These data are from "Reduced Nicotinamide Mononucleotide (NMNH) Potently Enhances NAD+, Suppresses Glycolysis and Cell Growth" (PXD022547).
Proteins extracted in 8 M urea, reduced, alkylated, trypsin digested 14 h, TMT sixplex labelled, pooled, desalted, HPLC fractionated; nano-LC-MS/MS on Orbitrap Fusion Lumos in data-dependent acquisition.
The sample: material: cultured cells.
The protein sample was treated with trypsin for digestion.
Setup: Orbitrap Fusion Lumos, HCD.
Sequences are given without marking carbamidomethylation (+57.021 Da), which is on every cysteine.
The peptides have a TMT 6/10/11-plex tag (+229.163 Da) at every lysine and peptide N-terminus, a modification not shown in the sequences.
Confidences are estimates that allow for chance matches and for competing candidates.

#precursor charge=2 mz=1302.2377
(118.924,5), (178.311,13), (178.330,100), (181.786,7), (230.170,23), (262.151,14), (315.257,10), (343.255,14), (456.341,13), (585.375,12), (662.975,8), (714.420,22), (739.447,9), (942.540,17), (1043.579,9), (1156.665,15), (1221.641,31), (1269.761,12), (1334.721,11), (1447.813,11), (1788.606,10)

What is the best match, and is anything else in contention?
ILEEIDTLILPENFKDSR, 99%

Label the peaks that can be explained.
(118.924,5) none, (178.311,13) none, (178.330,100) none, (181.786,7) none, (230.170,23) intact tag, (262.151,14) y2, (315.257,10) a1, (343.255,14) b1, (456.341,13) b2, (585.375,12) b3, (662.975,8) none, (714.420,22) b4, (739.447,9) none, (942.540,17) b6, (1043.579,9) b7, (1156.665,15) b8, (1221.641,31) y8, (1269.761,12) b9, (1334.721,11) y9, (1447.813,11) y10, (1788.606,10) none